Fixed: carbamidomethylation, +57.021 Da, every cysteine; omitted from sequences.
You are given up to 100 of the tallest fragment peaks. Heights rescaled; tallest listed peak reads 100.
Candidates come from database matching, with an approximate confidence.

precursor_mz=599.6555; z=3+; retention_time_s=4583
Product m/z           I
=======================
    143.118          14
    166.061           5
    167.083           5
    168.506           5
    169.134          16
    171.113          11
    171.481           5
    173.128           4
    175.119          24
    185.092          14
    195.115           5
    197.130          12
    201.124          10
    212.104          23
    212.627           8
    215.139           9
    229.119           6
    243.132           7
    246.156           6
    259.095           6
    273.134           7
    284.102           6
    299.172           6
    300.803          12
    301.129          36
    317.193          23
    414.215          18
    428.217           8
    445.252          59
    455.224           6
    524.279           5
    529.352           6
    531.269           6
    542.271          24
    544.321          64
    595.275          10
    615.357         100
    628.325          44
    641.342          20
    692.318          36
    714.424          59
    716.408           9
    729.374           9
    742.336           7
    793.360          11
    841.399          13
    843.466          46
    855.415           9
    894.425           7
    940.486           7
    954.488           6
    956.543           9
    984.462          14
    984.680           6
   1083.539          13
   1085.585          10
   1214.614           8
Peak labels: {"y6": 615.36, "y5": 544.32, "y7": 714.42, "y4": 445.25, "y8": 843.47, "b10++": 542.27, "y1": 175.12, "y3": 317.19, "int. PN": 212.10, "a2": 169.13, "int. VA-CO": 143.12, "b10": 1083.54, "b8": 841.40, "b2": 197.13, "int. VA": 171.11, "int. EV-CO": 201.12, "y10": 1085.59, "y9": 956.54, "int. EI-CO": 215.14, "int. EI": 243.13, "b9": 954.49, "y2": 246.16, "b5": 455.22, "int. AVQ": 299.17, "int. EV": 229.12}
Sequence: VPNSGKEEIEVAVQAAR (very high)
PTMs: none | Formula: C76H129N23O27 | Calculated mass: 1795.9428 Da | Intensity explained: 62% | Precursor neutral mass: 1795.945 Da

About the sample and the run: This one is from Rattus norvegicus. Experimental condition: strain: Sprague-Dawley; material: liver; treatment: none (standard diet alone); dose: 0 mg/kg body weight; medium: standard diet; time: 12 weeks. The proteins were cleaved with trypsin. The measurements used Q Exactive as the mass spectrometer and HCD for fragmentation.